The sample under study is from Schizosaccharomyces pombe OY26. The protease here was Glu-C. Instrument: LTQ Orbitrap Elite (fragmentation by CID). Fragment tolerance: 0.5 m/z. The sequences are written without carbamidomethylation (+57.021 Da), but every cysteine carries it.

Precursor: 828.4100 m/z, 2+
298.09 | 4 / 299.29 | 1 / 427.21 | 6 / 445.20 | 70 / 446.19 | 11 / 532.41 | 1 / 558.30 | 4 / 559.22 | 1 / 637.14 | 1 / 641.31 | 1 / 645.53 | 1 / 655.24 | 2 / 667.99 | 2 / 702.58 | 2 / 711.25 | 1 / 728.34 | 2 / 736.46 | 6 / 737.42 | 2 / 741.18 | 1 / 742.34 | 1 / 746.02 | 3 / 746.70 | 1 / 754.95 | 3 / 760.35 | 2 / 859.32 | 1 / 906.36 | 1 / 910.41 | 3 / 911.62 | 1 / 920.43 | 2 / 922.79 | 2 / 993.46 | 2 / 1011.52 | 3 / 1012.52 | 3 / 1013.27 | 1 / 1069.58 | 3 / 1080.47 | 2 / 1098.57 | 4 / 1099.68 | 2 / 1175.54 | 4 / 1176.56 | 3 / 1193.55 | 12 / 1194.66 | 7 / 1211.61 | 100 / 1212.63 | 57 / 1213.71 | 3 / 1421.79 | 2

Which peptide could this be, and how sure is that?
{"AAYKSSQSSTSIPLSE": "99%"}

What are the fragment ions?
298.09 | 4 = ? / 299.29 | 1 = ? / 427.21 | 6 = y4-H2O / 445.20 | 70 = y4 / 446.19 | 11 = y4 M+1 / 532.41 | 1 = ? / 558.30 | 4 = y5 / 559.22 | 1 = y5 M+1 / 637.14 | 1 = ? / 641.31 | 1 = ? / 645.53 | 1 = ? / 655.24 | 2 = ? / 667.99 | 2 = ? / 702.58 | 2 = ? / 711.25 | 1 = ? / 728.34 | 2 = y7-H2O / 736.46 | 6 = b7 / 737.42 | 2 = b7 M+1 / 741.18 | 1 = ? / 742.34 | 1 = ? / 746.02 | 3 = ? / 746.70 | 1 = ? / 754.95 | 3 = b15^2 / 760.35 | 2 = ? / 859.32 | 1 = ? / 906.36 | 1 = ? / 910.41 | 3 = b9 / 911.62 | 1 = ? / 920.43 | 2 = y9 / 922.79 | 2 = ? / 993.46 | 2 = b10-H2O / 1011.52 | 3 = b10 / 1012.52 | 3 = ? / 1013.27 | 1 = ? / 1069.58 | 3 = ? / 1080.47 | 2 = b11-H2O / 1098.57 | 4 = b11 / 1099.68 | 2 = b11 M+1 / 1175.54 | 4 = ? / 1176.56 | 3 = ? / 1193.55 | 12 = b12-H2O / 1194.66 | 7 = ? / 1211.61 | 100 = b12 / 1212.63 | 57 = b12 M+1 / 1213.71 | 3 = ? / 1421.79 | 2 = ?